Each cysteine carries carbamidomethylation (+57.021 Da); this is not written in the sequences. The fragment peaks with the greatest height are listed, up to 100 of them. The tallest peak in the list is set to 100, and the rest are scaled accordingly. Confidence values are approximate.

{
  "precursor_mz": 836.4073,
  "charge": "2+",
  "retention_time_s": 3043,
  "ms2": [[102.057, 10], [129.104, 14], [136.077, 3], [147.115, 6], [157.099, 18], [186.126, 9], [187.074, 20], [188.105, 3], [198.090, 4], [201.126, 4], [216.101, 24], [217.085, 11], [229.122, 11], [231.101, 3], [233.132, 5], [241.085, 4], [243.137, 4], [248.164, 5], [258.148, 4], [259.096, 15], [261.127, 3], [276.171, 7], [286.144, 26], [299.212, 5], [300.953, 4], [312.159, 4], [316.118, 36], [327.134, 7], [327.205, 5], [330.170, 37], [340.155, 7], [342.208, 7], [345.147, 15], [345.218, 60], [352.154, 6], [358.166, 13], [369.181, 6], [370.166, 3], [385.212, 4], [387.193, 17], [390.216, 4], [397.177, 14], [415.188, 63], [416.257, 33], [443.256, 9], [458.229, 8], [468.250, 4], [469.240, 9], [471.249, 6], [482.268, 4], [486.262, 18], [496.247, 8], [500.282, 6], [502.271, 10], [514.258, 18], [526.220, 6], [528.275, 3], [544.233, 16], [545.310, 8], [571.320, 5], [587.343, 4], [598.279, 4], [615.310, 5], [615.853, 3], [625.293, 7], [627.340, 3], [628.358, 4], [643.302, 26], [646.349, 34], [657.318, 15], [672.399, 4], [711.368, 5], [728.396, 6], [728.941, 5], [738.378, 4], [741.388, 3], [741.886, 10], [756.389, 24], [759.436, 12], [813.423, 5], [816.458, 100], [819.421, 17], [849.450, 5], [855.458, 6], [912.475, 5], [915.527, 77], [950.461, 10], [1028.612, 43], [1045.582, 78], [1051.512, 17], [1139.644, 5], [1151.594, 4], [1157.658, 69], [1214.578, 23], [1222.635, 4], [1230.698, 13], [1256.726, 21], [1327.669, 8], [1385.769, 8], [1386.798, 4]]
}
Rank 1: NTEIYTMGSWVNTR
Estimated probability: 0.90
Mods: none
Formula: C72H110N20O24S
Explained intensity: 11%
Protein's organism: Carnobacterium divergens
Labelled peaks: {"y2": 276.171, "y3": 390.216, "y7": 819.421, "y8": 950.461, "y9": 1051.512, "y10": 1214.578, "y11": 1327.669, "b2": 216.101, "b3": 345.147, "b4": 458.229, "b2-H2O": 198.090, "b3-H2O": 327.134, "a2": 188.105, "E immonium": 102.057, "Y immonium": 136.077}
Probably co-isolated: VGEEVEIVGITEAPTK (2+), giving y1 147.115, b2 157.099, y2 248.164, b3 286.144, y3 345.218, b4 415.188, y4 416.257, b5 514.258, b6 643.302, y6 646.349, b7 756.389, y7 759.436, y8 816.458, b8 855.458, b9 912.475, y9 915.527, y10 1028.612, y11 1157.658, y12 1256.726, y13 1385.769

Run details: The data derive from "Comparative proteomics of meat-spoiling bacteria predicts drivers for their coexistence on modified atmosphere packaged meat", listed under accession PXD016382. Experimental condition: material: bacterial cells; medium: meat simulation medium; time: exponential growth phase. enzyme=trypsin. Acquisition details: instrument Q Exactive HF-X, fragmentation HCD.